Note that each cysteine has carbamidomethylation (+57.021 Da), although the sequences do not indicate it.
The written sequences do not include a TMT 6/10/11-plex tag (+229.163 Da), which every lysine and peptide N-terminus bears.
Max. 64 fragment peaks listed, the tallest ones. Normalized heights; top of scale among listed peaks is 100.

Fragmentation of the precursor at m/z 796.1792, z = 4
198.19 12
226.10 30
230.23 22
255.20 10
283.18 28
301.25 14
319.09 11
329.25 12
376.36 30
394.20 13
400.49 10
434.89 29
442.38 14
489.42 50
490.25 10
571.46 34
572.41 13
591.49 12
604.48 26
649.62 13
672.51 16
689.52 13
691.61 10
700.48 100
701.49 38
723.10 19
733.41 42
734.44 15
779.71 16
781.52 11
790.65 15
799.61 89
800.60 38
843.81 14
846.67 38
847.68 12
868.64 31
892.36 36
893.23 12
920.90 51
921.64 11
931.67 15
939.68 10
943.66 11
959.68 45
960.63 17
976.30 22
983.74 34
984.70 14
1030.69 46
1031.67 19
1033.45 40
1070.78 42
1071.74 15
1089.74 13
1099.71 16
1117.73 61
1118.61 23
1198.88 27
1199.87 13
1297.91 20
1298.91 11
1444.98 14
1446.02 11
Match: VLEEVCASPQGPGALFVQSHLEDLK - confident, 99%
PTMs: only the fixed ones | Molecular formula: C136[13C]8H231N33[15N]2O43S | Matched intensity: 78% | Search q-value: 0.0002 | Protein match: RRP12-like protein (RRP12, Q5JTH9)
Peak labels: [(700.48, "b4"), (799.61, "b5"), (1117.73, "b8"), (920.90, "y15^2+"), (489.42, "y2"), (1030.69, "b7"), (959.68, "b6"), (733.41, "y4"), (1070.78, "y7"), (1033.45, "y17^2+"), (701.49, "b4 isotope"), (846.67, "y5"), (800.60, "b5 isotope"), (892.36, "y14^2+"), (571.46, "b3"), (983.74, "y6"), (376.36, "y1"), (1198.88, "y8"), (604.48, "y3"), (1118.61, "b8 isotope"), (1297.91, "y9"), (1031.67, "b7 isotope"), (723.10, "y10^2+"), (960.63, "b6 isotope"), (1099.71, "b8-H2O"), (779.71, "y11^2+"), (734.44, "y4 isotope"), (931.67, "a6"), (1071.74, "y7 isotope"), (1444.98, "y10"), (442.38, "b2"), (843.81, "y13^2+"), (572.41, "b3 isotope"), (1089.74, "a8"), (1199.87, "y8 isotope"), (689.52, "y17^3+"), (649.62, "y9^2+"), (329.25, "b1"), (847.68, "y5 isotope"), (1298.91, "y9 isotope"), (1446.02, "y10 isotope"), (781.52, "b5-H2O"), (490.25, "y2 isotope")]

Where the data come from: The biological source of the sample is Homo sapiens. Proteins were digested with trypsin. MS2 spectra: HCD, acquired on Orbitrap Fusion. Fragment m/z values are accurate only to about 0.5.